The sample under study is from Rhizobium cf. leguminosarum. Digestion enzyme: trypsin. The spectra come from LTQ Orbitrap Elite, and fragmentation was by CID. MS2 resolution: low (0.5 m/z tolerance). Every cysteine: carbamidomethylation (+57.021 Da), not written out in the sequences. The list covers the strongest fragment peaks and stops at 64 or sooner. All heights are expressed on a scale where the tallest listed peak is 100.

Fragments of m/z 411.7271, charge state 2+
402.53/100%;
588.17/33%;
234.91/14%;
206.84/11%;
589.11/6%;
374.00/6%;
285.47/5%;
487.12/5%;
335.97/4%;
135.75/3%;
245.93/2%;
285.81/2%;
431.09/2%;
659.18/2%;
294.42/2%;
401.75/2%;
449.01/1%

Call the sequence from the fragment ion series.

Neutral precursor mass: 821.440 Da, from m/z 411.7271 at charge 2+.

y series, read from the C-terminus, starting from water plus a proton (19.018):
y2 245.93: +226.91 = tentatively A + R, or K/Q + V, or L/I + N, order unknown
y3 374.00: +128.07 = K/Q
y4 487.12: +113.12 = L/I
y5 588.17: +101.05 = T
y6 659.18: +71.01 = A
MH+ minus the last y ion: 163.27 = Y

b series, N-terminal end first, starting from the mass of a proton (1.007):
b2 234.91: +233.90 = tentatively A + Y, or F + S, or H + P, or M(+15.99) + S, order unknown
b3 335.97: +101.06 = T
b4 449.01: +113.04 = L/I
End of the b ladder to MH+ - H2O: 355.43 = residues not identified by this step

Together the steps give YATL(K/Q)[gap 226.91], with each open stretch written as its mass. Each L may be isoleucine.

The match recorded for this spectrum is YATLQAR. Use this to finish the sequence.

AR accounts for the 226.91 gap (calc. 227.138).
Calculated mass 821.440 Da; observed 821.440 Da.

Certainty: 99%
What each peak is: parent-18(2+) 402.53 | y5 588.17 | b2 234.91 | a2 206.84 | y5 M+1 589.11 | y3 374.00 | y5-18(2+) 285.47 | y4 487.12 | b3 335.97 | y2 245.93 | b4-18 431.09 | y6 659.18 | b4 449.01